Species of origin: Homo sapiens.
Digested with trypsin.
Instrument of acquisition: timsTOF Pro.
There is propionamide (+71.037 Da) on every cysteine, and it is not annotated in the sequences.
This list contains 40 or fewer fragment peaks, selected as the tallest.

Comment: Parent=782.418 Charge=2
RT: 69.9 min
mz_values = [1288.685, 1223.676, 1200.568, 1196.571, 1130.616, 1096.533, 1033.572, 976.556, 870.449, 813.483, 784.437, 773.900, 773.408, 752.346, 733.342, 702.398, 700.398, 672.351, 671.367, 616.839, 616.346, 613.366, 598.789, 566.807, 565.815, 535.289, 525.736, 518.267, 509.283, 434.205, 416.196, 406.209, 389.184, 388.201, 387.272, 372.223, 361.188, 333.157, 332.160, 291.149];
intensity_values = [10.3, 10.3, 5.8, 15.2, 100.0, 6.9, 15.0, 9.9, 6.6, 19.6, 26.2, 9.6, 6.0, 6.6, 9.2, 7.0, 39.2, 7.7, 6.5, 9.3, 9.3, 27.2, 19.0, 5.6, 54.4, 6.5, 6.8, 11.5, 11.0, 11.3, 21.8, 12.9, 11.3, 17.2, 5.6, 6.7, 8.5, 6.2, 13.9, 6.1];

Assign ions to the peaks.
b4 = 333.157 | y3 = 387.272 | a5 = 406.209 | b5-H2O = 416.196 | b5 = 434.205 | y10^2 = 565.815 | y5 = 613.366 | y11^2 = 616.346 | y13-H2O^2 = 671.367 | y6 = 700.398 | b8-H2O = 733.342 | parent-H2O^2 = 773.408 | parent-NH3^2 = 773.900 | y7 = 813.483 | y8 = 976.556 | y9 = 1033.572 | y10 = 1130.616 | y12 = 1288.685

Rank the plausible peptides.
GFAGTPGYLSPEVLR
P(correct): 0.99

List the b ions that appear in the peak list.
b4 and b5.

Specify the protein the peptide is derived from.
Calcium/calmodulin-dependent protein kinase type II subunit beta (CAMK2B, Q13554), residues 173 to 187; number of other genes with the same peptide: 3.

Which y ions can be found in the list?
y3, y5, y6, y7, y8, y9, y10, y11 and y12.